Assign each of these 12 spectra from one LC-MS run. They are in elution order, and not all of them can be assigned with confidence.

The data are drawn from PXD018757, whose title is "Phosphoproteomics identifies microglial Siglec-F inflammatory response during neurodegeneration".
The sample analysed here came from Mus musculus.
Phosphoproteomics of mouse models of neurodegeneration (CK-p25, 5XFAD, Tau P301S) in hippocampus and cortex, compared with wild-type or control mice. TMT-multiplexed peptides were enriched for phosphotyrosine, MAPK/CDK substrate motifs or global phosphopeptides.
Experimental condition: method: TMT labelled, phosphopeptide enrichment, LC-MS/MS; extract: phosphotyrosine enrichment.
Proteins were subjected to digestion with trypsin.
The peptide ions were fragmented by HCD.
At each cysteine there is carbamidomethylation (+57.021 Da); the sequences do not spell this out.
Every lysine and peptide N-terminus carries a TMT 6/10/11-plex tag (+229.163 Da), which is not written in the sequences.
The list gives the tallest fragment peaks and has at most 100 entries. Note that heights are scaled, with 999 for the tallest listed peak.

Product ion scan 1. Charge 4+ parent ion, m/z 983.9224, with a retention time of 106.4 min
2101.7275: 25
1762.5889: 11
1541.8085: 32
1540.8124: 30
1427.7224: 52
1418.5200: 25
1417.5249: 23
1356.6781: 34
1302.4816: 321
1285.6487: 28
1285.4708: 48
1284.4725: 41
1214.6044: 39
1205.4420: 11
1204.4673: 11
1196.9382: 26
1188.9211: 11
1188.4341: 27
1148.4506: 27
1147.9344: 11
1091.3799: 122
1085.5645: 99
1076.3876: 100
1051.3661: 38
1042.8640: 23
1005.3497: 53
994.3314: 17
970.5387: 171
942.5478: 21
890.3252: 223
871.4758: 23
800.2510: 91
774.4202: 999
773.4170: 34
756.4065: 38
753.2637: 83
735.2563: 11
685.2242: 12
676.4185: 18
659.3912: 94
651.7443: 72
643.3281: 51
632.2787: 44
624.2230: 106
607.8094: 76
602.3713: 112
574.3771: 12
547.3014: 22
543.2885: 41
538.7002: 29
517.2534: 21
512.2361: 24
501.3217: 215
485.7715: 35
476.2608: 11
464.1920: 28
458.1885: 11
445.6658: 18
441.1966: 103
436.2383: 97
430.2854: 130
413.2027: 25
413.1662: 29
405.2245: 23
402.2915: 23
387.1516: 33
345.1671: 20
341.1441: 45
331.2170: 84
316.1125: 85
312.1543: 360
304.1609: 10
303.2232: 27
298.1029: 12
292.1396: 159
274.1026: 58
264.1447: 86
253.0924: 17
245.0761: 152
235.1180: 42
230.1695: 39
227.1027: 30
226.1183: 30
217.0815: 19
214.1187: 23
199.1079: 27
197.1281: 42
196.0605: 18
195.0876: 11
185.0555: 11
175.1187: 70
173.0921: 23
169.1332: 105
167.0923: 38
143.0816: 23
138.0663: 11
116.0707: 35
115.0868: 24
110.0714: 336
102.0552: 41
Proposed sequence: TVATGDPVDEAAALPGHPQDTY(+79.97)DPEADHECCER
Estimated confidence: 80%
Also possible: TVATGDPVDEAAALPGHPQDT(+79.97)YDPEADHECCER (prob. 20%)
Too few site-determining ions to place the modification firmly.
Organism: Mus musculus
Assigned peaks under the best match:
102.0552,E immonium
110.0714,H immonium
115.0868,int. AA-CO
143.0816,int. AA
167.0923,int. GH-CO
169.1332,int. PV-CO
173.0921,int. AT
175.1187,y1
195.0876,int. GH
197.1281,int. PV
199.1079,int. PE-CO
214.1187,int. AAA
217.0815,int. DT
226.1183,int. PQ
227.1027,int. PE
230.1695,whole tag
235.1180,int. HP
245.0761,int. DE
253.0924,int. DH
274.1026,int. TGD
292.1396,int. PGH
298.1029,int. DEA-H2O
303.2232,a1
304.1609,y2
312.1543,int. DPV
316.1125,int. DEA
331.2170,b1
341.1441,int. PQD
387.1516,int. DEAA
402.2915,a2
405.2245,int. LPGH
413.1662,int. DPEA
430.2854,b2
441.1966,int. PVDE
445.6658,y6²⁺
464.1920,y3
501.3217,b3
512.2361,int. PVDEA
517.2534,int. PGHPQ
538.7002,y8²⁺
574.3771,a4
602.3713,b4
624.2230,y4
632.2787,int. PGHPQD
651.7443,y10²⁺
659.3912,b5
685.2242,int. PQDTY(+79.97)
735.2563,y5-H2O
753.2637,y5
756.4065,b6-H2O
774.4202,b6
800.2510,int. PQDTY(+79.97)D
871.4758,b7
890.3252,y6
942.5478,a8
970.5387,b8
994.3314,y15-NH3²⁺
1005.3497,y7
1051.3661,y16²⁺
1076.3876,y8
1085.5645,b9
1196.9382,y19²⁺
1214.6044,b10
1284.4725,y10-H2O
1285.4708,y10-H2O M+1
1285.6487,b11
1302.4816,y10
1356.6781,b12
1427.7224,b13
1540.8124,b14
1541.8085,b14 M+1
2101.7275,y16

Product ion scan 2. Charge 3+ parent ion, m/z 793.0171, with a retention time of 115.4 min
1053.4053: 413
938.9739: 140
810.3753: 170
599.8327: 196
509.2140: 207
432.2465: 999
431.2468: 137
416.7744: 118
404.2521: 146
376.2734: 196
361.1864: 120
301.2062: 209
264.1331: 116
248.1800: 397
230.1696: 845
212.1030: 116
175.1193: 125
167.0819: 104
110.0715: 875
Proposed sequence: AMPPPS(+79.97)PSLHY(+79.97)STLSCSR
Estimated confidence: 60%
Also possible: AMPPPSPS(+79.97)LHY(+79.97)STLSCSR (prob. 30%)
Too few site-determining ions to place the modification firmly.
Organism: Mus musculus
Assigned peaks under the best match:
110.0715,H immonium
175.1193,y1
230.1696,whole tag
301.2062,b1
404.2521,a2
432.2465,b2
509.2140,y4
810.3753,y7
1053.4053,y8

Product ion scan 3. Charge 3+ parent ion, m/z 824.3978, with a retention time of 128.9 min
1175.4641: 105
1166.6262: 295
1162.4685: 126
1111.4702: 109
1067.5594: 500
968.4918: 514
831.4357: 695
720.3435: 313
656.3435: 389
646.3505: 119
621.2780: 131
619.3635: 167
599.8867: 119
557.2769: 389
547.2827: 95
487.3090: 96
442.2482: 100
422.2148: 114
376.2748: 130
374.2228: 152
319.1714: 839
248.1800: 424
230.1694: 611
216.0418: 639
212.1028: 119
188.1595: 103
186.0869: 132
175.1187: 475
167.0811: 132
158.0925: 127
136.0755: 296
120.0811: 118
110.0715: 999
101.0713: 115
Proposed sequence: M(+15.99)EDVY(+79.97)QTLVVHGQVLDSGR
Estimated confidence: 95%
Also possible: nothing close
Bonds covered: 10 of 18
Organism: Mus musculus
Assigned peaks:
101.0713,Q immonium
110.0715,H immonium
136.0755,Y immonium
158.0925,y1-NH3
175.1187,y1
186.0869,int. GQ
216.0418,Y(ph) immonium
230.1694,whole tag
319.1714,y3
422.2148,int. VHGQ
442.2482,b2-CH4SO
547.2827,y5
557.2769,b3-CH4SO
621.2780,b3
646.3505,y6
656.3435,b4-CH4SO
720.3435,b4
831.4357,y8
968.4918,y9
1067.5594,y10
1166.6262,y11

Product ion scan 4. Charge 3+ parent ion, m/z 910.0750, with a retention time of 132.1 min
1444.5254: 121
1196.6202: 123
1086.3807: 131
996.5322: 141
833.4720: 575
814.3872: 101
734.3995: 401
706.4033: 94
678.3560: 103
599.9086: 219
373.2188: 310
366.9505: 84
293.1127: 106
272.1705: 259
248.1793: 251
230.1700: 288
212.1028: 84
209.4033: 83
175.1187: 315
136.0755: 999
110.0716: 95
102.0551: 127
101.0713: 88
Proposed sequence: VGQGYVYEAAQTEQDEY(+79.97)DTPR
Estimated confidence: 90%
Also possible: nothing close
Bonds covered: 7 of 20
Organism: Mus musculus
Assigned peaks:
101.0713,Q immonium
102.0551,E immonium
136.0755,Y immonium
175.1187,y1
230.1700,whole tag
272.1705,y2
293.1127,int. YE
373.2188,y3
706.4033,a5
734.3995,b5
833.4720,b6
996.5322,b7
1086.3807,y8-NH3
1196.6202,b9
1444.5254,y11-NH3

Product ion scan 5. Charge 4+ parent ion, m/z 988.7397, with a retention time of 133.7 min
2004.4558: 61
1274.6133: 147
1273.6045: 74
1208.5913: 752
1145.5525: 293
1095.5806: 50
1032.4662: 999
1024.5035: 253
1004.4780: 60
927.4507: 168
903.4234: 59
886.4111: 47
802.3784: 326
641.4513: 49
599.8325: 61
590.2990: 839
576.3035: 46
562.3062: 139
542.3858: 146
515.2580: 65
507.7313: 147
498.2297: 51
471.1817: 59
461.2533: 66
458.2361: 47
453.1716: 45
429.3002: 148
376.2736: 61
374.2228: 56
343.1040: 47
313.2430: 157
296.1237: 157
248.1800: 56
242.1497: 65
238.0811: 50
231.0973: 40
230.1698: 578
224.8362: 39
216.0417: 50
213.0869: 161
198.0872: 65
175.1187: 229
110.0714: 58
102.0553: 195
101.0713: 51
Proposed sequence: GSSEPDTEIQSGGGTEVY(+79.97)VLAKPSPPEVSGPADR
Estimated confidence: 75%
Also possible: GSSEPDTEIQS(+79.97)GGGTEVYVLAKPSPPEVSGPADR (prob. 10%); GSSEPDTEIQSGGGT(+79.97)EVYVLAKPSPPEVSGPADR (prob. 5%)
Too few site-determining ions to place the modification firmly.
Assigned peaks under the best match:
101.0713,Q immonium
102.0553,E immonium
175.1187,y1
213.0869,int. PD
216.0417,Y(ph) immonium
230.1698,whole tag
231.0973,int. TE
242.1497,int. IQ
343.1040,int. VY(+79.97)
374.2228,b2
429.3002,int. AK
458.2361,y4
461.2533,b3
498.2297,y5-NH3
515.2580,y5
542.3858,int. LAK
562.3062,a4
590.2990,b4
641.4513,int. VLAK
802.3784,b6
903.4234,b7
927.4507,y9
1004.4780,a8
1024.5035,y10
1032.4662,b8
1145.5525,b9
1208.5913,y12
1273.6045,b10

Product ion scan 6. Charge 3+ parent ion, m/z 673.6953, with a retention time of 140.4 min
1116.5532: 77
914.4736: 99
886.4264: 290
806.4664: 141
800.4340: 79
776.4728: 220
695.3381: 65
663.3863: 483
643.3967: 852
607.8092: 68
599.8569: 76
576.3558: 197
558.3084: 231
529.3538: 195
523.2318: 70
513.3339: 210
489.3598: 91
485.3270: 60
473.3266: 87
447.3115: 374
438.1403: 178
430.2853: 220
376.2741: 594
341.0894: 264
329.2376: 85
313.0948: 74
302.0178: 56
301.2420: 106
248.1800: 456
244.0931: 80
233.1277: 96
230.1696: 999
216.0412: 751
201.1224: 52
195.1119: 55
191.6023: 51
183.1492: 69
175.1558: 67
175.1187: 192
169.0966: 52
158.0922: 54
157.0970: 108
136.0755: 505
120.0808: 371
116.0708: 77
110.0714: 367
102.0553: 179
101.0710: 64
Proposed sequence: VTVNYPPY(+79.97)ISEAK
Estimated confidence: 55%
Also possible: VTVNY(+79.97)PPYISEAK (prob. 40%)
Too few site-determining ions to place the modification firmly.
Organism: Mus musculus
Assigned peaks under the best match:
102.0553,E immonium
136.0755,Y immonium
216.0412,Y(ph) immonium
230.1696,whole tag
301.2420,a1
329.2376,b1
376.2741,y1
430.2853,b2
438.1403,int. PPY(+79.97)
447.3115,y2
529.3538,b3
576.3558,y3
643.3967,b4
663.3863,y4
776.4728,y5
806.4664,b5
1116.5532,y7

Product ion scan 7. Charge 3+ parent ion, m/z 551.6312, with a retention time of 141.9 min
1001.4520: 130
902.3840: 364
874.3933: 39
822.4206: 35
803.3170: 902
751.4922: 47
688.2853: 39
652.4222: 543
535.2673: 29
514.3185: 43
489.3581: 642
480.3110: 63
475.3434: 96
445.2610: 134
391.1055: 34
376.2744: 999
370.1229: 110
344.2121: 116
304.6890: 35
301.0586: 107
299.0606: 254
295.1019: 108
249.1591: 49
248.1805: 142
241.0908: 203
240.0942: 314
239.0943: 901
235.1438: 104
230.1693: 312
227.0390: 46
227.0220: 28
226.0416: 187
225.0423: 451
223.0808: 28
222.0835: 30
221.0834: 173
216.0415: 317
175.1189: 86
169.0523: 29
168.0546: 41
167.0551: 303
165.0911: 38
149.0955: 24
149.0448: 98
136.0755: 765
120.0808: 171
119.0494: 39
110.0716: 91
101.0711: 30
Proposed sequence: NTY(+79.97)DVVYLK
Estimated confidence: 99%
Also possible: nothing close
Bonds covered: 8 of 8
Assigned peaks:
136.0755,Y immonium
216.0415,Y(ph) immonium
230.1693,whole tag
344.2121,b1
376.2744,y1
445.2610,b2
489.3581,y2
652.4222,y3
688.2853,b3
751.4922,y4
803.3170,b4
874.3933,a5
902.3840,b5
1001.4520,b6

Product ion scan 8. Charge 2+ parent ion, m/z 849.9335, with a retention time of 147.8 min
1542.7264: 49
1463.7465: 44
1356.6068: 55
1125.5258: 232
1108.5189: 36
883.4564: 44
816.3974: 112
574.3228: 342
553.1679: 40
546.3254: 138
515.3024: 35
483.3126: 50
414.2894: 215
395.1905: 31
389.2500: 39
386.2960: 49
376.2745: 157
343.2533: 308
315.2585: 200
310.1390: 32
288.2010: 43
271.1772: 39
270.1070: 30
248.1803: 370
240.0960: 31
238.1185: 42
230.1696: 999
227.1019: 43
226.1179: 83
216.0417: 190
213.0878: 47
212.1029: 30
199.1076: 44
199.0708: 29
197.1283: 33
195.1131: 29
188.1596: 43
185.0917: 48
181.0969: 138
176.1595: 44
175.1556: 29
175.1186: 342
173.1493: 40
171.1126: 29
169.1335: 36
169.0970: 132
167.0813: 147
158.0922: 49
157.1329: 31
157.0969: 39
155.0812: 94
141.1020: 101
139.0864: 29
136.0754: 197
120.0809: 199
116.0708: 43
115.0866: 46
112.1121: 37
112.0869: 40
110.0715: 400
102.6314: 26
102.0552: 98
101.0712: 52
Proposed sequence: LACPPDY(+79.97)ALTLR
Estimated confidence: 99%
Also possible: nothing close
Bonds covered: 7 of 11
Organism: Mus musculus
Assigned peaks:
112.0869,R-NH3 immonium
136.0754,Y immonium
158.0922,y1-NH3
175.1186,y1
216.0417,Y(ph) immonium
230.1696,whole tag
271.1772,y2-NH3
288.2010,y2
310.1390,int. PPD
315.2585,a1
343.2533,b1
386.2960,a2
389.2500,y3
414.2894,b2
546.3254,a3
553.1679,int. PPDY(+79.97)
574.3228,b3
816.3974,y6
883.4564,b6
1108.5189,y9-NH3
1125.5258,y9
1356.6068,y11

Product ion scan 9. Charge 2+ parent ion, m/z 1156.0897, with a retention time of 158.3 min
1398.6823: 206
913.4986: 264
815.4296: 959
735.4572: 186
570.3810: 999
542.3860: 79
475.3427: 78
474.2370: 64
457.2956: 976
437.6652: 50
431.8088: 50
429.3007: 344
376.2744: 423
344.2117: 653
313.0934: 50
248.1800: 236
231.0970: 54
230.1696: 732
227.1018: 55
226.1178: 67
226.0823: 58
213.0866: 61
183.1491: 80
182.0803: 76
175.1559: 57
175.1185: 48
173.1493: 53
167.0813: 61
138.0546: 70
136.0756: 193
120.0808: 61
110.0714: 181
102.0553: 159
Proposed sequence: NLIPMDPNGLSDPY(+79.97)VK
Estimated confidence: 80%
Also possible: NLIPMDPNGLS(+79.97)DPYVK (prob. 10%)
Too few site-determining ions to place the modification firmly.
Assigned peaks under the best match:
136.0756,Y immonium
213.0866,int. DP
230.1696,whole tag
344.2117,b1
376.2744,y1
429.3007,a2
457.2956,b2
475.3427,y2
542.3860,a3
570.3810,b3
815.4296,y4
913.4986,b6
1398.6823,y10

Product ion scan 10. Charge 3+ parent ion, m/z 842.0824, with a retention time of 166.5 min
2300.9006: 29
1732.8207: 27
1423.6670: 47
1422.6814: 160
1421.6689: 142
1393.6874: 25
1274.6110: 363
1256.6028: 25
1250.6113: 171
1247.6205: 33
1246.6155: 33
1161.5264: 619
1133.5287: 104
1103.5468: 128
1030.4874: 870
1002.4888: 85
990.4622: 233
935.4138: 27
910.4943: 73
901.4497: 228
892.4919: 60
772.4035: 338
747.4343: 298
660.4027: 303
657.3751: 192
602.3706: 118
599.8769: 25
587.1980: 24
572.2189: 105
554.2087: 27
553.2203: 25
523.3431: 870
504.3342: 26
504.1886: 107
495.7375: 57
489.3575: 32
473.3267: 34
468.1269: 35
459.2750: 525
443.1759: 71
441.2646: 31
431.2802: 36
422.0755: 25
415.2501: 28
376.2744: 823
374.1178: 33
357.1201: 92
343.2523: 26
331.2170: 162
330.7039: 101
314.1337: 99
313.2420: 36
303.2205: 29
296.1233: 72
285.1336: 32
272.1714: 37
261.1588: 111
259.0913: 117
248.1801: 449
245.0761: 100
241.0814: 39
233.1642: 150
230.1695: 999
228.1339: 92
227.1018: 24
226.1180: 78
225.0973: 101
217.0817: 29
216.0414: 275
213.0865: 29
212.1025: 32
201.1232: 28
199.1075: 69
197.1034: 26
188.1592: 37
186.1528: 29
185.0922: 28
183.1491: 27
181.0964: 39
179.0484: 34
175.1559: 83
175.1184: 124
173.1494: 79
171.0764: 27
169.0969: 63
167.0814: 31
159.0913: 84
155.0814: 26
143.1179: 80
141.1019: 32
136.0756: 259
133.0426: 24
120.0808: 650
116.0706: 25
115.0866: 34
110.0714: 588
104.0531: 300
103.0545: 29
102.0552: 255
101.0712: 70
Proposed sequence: TQPTDEEMLFIY(+79.97)SHFK
Estimated confidence: 99%
Also possible: nothing close
Bonds covered: 14 of 15
Organism: Mus musculus
Assigned peaks:
101.0712,Q immonium
102.0552,E immonium
104.0531,M immonium
110.0714,H immonium
120.0808,F immonium
136.0756,Y immonium
181.0964,int. PT-H2O
197.1034,int. SH-CO
199.1075,int. PT
216.0414,Y(ph) immonium
217.0817,int. TD
225.0973,int. SH
226.1180,int. QP
230.1695,whole tag
233.1642,int. LF-CO
241.0814,int. EE-H2O
245.0761,int. DE
259.0913,int. EE
261.1588,int. LF
285.1336,int. HF
296.1233,int. PTD-H2O
303.2205,a1
314.1337,int. PTD
330.7039,y3²⁺
331.2170,b1
357.1201,int. IY(+79.97)
374.1178,int. DEE
376.2744,y1
431.2802,a2
441.2646,b2-H2O
443.1759,int. PTDE
459.2750,b2
468.1269,int. Y(+79.97)SH
495.7375,y5²⁺
504.1886,int. FIY(+79.97)
523.3431,y2
572.2189,int. PTDEE
657.3751,b4
660.4027,y3
747.4343,y4
772.4035,b5
901.4497,b6
990.4622,y5
1002.4888,a7
1030.4874,b7
1103.5468,y6
1133.5287,a8
1161.5264,b8
1246.6155,a9
1247.6205,a9 M+1
1250.6113,y7
1256.6028,b9-H2O
1274.6110,b9
1393.6874,a10
1421.6689,b10
1422.6814,b10 M+1

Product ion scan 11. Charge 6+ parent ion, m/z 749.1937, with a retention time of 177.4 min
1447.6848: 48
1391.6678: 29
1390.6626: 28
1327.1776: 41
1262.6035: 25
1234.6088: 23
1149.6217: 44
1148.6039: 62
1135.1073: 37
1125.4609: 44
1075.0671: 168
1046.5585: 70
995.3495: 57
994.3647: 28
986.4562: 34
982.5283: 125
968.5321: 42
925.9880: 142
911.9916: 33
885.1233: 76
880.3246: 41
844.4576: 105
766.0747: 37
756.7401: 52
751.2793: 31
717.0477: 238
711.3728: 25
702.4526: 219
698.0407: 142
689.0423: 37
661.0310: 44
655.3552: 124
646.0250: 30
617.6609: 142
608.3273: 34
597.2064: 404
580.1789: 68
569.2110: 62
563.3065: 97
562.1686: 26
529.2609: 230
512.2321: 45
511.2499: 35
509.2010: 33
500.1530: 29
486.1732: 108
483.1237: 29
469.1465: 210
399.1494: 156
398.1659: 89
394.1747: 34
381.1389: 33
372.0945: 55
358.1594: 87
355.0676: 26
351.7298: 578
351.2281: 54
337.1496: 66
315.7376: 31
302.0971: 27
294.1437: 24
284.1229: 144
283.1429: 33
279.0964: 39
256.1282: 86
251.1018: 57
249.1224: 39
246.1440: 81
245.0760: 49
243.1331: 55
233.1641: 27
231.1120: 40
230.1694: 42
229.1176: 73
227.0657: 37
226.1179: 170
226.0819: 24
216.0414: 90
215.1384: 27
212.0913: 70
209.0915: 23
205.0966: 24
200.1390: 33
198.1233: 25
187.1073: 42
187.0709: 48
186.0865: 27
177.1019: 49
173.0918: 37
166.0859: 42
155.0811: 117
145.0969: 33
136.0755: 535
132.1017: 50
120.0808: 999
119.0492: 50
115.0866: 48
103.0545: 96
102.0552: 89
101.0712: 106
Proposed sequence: KDPEERPTFEYLQGFLEDYFTATEPQY(+79.97)QPGENL
Estimated confidence: 85%
Also possible: another sequence or form (prob. 15%)
Bonds covered: 12 of 32
Organism: Mus musculus
Assigned peaks:
101.0712,Q immonium
102.0552,E immonium
120.0808,F immonium
132.1017,y1
136.0755,Y immonium
145.0969,int. TA-CO
155.0811,int. PG
173.0918,int. TA
177.1019,int. GF-CO
186.0865,int. QG
187.0709,int. GE
198.1233,int. PQ-CO
205.0966,int. GF
215.1384,int. LE-CO
216.0414,Y(ph) immonium
226.1179,int. PQ
227.0657,int. ED-H2O
229.1176,y2-NH3
230.1694,whole tag
231.1120,int. TF-H2O
243.1331,int. LE
245.0760,int. ED
246.1440,y2
249.1224,int. TF
251.1018,int. DY-CO
279.0964,int. DY
284.1229,int. PGE
351.7298,b2²⁺
358.1594,y3-NH3
372.0945,int. QY(+79.97)
398.1659,int. PGEN
469.1465,int. PQY(+79.97)
500.1530,int. QY(+79.97)Q
511.2499,y5-H2O
512.2321,y5-NH3
529.2609,y5
563.3065,b10³⁺
597.2064,int. PQY(+79.97)Q
617.6609,b11³⁺
655.3552,b12³⁺
698.0407,b13³⁺
702.4526,b2
717.0477,b14³⁺
751.2793,int. PQY(+79.97)QPG
766.0747,b15³⁺
844.4576,b10²⁺
885.1233,b18³⁺
925.9880,b11²⁺
982.5283,b12²⁺
1046.5585,b13²⁺
1075.0671,b14²⁺
1125.4609,y9
1148.6039,b15²⁺
1327.1776,b18²⁺

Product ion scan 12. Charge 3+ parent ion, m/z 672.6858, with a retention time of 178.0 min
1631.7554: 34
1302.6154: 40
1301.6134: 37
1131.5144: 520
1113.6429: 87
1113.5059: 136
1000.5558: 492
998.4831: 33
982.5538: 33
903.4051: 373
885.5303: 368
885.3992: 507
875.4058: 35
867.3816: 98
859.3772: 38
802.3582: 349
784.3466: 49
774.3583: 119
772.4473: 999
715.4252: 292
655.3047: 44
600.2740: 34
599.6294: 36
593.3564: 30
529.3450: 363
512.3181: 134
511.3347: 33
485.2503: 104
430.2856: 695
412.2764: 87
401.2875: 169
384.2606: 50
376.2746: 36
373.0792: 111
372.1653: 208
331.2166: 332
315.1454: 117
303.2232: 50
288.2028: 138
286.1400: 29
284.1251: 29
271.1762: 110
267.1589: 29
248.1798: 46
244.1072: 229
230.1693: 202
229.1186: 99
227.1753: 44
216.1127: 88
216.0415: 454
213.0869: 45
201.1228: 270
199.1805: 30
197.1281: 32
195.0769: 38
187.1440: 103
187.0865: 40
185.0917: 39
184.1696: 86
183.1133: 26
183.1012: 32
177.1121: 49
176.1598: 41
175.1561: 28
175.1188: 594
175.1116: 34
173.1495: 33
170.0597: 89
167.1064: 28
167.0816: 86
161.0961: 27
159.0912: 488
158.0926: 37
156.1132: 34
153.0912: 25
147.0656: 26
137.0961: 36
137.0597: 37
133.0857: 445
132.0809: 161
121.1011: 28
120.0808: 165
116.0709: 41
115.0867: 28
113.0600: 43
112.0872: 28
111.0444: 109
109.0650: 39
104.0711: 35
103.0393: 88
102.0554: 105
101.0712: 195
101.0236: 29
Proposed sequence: TVY(+79.97)ETLDIGWQLLR
Estimated confidence: 99%
Also possible: nothing close
Bonds covered: 12 of 13
Organism: Mus musculus
Assigned peaks:
101.0712,Q immonium
102.0554,E immonium
112.0872,R-NH3 immonium
158.0926,y1-NH3
159.0912,W immonium
175.1188,y1
199.1805,int. LL-CO
201.1228,int. LD-CO
216.0415,Y(ph) immonium
216.1127,int. GW-CO
227.1753,int. LL
229.1186,int. LD
230.1693,whole tag
244.1072,int. GW
271.1762,y2-NH3
286.1400,int. DIG
288.2028,y2
303.2232,a1
315.1454,int. WQ
331.2166,b1
372.1653,int. GWQ
373.0792,int. Y(+79.97)E
384.2606,y3-NH3
401.2875,y3
412.2764,b2-H2O
430.2856,b2
485.2503,int. IGWQ
511.3347,y4-H2O
512.3181,y4-NH3
529.3450,y4
655.3047,b3-H2O
715.4252,y5
772.4473,y6
774.3583,a4
784.3466,b4-H2O
802.3582,b4
875.4058,a5
885.3992,b5-H2O
885.5303,y7
903.4051,b5
982.5538,y8-H2O
998.4831,b6-H2O
1000.5558,y8
1113.5059,b7-H2O
1113.6429,y9
1131.5144,b7
1301.6134,b9
1302.6154,b9 M+1